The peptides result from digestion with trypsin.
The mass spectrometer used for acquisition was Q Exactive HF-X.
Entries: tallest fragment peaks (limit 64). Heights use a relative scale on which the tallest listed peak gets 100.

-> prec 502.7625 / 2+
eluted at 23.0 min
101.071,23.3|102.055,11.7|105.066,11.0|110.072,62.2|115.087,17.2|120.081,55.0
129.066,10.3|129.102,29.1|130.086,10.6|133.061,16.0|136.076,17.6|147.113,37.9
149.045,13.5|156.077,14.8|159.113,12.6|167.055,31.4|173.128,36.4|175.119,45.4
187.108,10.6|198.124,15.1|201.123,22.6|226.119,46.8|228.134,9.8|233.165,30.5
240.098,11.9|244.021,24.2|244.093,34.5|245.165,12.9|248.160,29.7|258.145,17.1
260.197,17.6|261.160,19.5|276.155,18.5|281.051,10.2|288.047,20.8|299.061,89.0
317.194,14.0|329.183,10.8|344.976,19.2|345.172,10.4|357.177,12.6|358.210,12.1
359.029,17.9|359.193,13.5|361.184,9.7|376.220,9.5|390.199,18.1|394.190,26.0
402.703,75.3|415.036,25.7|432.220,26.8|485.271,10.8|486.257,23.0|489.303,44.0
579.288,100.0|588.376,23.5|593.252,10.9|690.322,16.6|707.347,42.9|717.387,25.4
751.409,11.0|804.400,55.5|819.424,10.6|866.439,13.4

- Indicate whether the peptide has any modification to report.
  No modifications to list.

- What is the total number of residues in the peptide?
  9 residues.

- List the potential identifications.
  LSPQFAGER
Match confidence: 99%

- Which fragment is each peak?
  101.071 -> immonium Q | 102.055 -> immonium E | 120.081 -> immonium F | 173.128 -> a2 | 175.119 -> y1 | 201.123 -> b2 | 345.172 -> y6-H2O++ | 361.184 -> y3 | 394.190 -> y7-NH3++ | 402.703 -> y7++ | 432.220 -> y4 | 579.288 -> y5 | 690.322 -> y6-NH3 | 707.347 -> y6 | 804.400 -> y7